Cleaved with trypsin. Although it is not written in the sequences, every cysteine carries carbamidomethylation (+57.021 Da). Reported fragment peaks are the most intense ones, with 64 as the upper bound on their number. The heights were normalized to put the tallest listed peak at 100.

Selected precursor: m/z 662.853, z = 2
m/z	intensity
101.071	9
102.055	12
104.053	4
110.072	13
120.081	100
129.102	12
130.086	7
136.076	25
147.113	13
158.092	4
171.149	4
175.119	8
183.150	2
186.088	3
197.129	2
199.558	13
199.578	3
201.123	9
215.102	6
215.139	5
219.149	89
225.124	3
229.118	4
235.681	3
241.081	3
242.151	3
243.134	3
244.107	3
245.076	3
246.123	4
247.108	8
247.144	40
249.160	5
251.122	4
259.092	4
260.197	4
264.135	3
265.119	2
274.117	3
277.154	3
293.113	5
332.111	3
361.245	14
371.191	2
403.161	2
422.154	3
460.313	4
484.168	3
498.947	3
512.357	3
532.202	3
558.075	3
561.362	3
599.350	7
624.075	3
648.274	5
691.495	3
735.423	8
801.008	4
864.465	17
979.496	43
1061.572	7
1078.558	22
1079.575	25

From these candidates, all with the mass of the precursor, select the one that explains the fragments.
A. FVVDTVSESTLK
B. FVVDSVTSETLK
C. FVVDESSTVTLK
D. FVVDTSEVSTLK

C, i.e. FVVDESSTVTLK.

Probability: 99%
What each peak is:
* 102.055 = Imm-E
* 120.081 = Imm-F
* 129.102 = y1-H2O
* 130.086 = y1-NH3
* 147.113 = y1
* 197.129 = TL-H2O internal
* 201.123 = TV internal
* 215.102 = VD internal
* 215.139 = TL internal
* 219.149 = a2
* 245.076 = DE internal
* 247.144 = b2
* 260.197 = y2
* 332.111 = DES internal
* 361.245 = y3
* 460.313 = y4
* 561.362 = y5
* 735.423 = y7
* 864.465 = y8
* 979.496 = y9
* 1078.558 = y10